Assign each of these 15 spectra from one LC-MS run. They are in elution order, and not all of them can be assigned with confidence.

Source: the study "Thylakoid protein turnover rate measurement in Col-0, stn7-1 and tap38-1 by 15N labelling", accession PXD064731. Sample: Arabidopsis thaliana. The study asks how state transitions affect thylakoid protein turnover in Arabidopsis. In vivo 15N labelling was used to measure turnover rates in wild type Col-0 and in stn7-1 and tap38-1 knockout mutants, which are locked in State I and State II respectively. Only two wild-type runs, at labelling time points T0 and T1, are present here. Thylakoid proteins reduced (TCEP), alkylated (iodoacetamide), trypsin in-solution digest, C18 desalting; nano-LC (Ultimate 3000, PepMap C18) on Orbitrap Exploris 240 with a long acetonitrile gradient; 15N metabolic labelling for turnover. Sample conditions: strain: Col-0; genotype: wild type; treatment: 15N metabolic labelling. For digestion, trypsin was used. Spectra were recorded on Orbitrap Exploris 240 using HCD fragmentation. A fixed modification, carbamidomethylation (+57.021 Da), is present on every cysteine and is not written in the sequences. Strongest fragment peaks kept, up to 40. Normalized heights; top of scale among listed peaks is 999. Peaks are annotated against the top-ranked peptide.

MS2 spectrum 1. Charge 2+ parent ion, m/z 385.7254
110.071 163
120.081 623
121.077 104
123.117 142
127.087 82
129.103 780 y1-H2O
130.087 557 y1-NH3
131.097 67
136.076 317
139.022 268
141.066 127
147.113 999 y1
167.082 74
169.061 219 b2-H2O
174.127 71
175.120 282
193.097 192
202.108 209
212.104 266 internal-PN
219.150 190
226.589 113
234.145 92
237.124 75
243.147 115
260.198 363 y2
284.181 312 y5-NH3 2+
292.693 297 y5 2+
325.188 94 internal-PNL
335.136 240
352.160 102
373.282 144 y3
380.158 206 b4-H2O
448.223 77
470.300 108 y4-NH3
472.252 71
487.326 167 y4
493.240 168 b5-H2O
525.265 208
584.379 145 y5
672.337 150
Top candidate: EGPNLLK
Conf.: 95%
PTMs: none; Molecular formula: C34H59N9O11; Precursor mass error: +3.7 ppm

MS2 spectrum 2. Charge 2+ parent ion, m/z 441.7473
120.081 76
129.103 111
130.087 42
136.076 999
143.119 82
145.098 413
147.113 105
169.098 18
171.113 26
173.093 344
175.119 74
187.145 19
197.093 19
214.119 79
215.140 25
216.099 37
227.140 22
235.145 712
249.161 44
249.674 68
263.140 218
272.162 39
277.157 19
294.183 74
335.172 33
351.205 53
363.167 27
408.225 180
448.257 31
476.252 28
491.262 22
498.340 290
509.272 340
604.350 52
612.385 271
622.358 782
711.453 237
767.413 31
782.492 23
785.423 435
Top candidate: not identified
A peptide near this m/z would explain some peaks: TAVNPLLR (2+), giving b2 173.093, y1 175.119, b3 272.162, y4 498.340, y5 612.385, y6 711.453, y7 782.492

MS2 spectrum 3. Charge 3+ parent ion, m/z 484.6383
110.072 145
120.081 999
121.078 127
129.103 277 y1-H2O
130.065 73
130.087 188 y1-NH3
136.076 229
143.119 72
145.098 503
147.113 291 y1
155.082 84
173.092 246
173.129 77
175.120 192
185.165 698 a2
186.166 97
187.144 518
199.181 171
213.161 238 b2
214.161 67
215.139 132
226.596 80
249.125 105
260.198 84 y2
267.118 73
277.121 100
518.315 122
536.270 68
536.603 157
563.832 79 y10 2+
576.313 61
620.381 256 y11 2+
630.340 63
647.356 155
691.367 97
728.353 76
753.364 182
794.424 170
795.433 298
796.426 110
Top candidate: VILGDRPVQITLK
Conf.: 80%

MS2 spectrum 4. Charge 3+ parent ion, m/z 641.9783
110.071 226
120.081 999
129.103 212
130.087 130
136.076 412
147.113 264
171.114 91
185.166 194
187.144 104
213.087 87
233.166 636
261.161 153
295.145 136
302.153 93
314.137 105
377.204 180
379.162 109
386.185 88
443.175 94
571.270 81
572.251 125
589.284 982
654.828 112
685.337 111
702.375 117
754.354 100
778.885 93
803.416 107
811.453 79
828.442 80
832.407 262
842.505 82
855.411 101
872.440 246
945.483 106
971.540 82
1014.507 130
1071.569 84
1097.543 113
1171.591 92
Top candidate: not identified

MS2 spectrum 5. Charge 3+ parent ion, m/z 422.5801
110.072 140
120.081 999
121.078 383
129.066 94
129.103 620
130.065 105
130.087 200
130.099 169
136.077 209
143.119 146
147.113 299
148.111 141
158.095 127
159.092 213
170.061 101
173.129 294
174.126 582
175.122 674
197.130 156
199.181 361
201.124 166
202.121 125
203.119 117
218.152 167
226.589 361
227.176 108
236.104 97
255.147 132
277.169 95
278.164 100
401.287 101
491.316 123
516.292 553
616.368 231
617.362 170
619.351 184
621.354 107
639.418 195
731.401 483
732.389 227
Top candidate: unassigned

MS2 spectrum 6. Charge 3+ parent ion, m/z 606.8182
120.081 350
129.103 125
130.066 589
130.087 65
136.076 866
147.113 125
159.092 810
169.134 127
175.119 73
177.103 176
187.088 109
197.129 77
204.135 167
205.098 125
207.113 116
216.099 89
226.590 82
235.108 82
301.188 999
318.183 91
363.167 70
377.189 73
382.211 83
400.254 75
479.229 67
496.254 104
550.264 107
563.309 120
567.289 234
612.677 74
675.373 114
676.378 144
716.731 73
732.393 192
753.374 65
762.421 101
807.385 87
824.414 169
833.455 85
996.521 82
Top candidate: no confident match

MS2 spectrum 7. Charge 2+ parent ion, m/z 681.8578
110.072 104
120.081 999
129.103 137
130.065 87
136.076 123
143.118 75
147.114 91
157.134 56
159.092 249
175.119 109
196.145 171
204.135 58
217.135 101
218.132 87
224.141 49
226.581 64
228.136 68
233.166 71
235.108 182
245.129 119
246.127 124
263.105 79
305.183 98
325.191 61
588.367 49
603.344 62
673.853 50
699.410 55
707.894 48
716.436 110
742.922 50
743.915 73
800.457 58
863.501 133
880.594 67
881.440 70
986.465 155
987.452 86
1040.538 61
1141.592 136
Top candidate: none found

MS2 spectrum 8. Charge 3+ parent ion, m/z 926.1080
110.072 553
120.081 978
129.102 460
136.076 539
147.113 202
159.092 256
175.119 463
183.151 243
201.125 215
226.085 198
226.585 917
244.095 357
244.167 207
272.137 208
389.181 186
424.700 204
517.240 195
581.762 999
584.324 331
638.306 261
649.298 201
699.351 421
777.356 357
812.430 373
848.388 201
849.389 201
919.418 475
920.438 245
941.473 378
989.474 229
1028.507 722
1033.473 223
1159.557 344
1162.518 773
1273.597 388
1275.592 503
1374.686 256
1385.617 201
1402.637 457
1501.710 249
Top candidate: unidentified

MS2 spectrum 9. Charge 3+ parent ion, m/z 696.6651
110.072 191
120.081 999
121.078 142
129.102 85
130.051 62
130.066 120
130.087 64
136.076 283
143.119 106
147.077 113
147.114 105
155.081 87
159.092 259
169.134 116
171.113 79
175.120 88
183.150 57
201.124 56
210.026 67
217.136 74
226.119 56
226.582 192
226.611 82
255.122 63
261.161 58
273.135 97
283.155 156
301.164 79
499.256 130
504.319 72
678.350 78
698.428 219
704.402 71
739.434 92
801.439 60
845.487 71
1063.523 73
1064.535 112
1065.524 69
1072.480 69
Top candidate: unidentified

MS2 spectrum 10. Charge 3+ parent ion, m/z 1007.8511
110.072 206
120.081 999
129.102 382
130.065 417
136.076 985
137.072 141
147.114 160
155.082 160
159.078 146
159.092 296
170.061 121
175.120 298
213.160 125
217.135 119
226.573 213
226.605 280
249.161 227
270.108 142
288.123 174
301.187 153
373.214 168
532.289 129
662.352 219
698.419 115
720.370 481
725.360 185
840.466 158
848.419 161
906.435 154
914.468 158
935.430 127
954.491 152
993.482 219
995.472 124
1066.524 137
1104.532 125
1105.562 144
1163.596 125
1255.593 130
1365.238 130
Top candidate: unassigned

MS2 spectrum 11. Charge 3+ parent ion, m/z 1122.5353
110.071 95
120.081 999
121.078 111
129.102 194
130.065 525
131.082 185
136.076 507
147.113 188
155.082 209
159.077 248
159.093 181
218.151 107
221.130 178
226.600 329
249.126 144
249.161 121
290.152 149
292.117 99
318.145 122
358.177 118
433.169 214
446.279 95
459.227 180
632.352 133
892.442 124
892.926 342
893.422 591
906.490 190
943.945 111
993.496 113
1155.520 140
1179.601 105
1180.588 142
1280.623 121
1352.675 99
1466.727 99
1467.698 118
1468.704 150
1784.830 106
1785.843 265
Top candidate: no reliable match

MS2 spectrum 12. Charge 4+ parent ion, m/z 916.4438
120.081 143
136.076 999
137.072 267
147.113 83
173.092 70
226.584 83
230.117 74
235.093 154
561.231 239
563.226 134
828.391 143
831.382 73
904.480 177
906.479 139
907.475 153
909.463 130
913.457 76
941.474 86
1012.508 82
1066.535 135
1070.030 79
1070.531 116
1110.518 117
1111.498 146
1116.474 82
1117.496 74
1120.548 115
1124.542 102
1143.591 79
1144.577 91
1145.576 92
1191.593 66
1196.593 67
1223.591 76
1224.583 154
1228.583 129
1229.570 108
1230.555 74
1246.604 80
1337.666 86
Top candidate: unidentified

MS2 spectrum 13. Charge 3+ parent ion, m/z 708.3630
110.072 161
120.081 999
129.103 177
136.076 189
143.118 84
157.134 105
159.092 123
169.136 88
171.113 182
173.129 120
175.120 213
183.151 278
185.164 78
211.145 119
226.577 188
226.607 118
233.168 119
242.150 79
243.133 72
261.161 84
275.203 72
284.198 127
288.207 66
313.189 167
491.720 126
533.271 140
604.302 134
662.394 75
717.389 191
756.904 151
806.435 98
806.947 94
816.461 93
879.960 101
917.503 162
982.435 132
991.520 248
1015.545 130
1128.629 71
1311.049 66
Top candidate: no peptide assigned
A peptide near this m/z would explain some peaks: HLSDPFGNNLLTVIAGTAER (3+), giving y1 175.120, y5 533.271, y6 604.302, y7 717.389, y8 816.461, y9 917.503, b9 982.435

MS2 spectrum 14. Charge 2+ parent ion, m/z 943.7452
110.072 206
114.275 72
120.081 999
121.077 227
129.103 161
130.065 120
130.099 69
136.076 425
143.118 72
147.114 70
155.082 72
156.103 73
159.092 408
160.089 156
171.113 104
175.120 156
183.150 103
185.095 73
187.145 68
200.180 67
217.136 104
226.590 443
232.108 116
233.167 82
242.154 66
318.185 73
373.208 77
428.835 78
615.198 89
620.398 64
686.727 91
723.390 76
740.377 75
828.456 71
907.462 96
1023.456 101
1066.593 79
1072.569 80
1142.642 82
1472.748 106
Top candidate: unknown

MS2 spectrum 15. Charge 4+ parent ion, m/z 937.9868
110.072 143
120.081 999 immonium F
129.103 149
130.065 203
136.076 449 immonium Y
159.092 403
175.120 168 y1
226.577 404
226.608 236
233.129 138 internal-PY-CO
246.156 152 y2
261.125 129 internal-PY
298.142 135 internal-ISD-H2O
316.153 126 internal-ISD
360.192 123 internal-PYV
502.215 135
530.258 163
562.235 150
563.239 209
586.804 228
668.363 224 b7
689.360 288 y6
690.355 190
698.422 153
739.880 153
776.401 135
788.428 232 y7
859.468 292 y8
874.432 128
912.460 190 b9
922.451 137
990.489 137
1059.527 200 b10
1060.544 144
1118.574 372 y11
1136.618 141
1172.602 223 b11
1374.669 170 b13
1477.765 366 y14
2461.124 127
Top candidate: VPALGTEPM(ox)FISDLADAVVESLPYVGAMAVSNLEAR
Conf.: 90%
PTMs: oxidation on M9; Molecular formula: C166H266N40O54S2; Precursor mass error: +11.8 ppm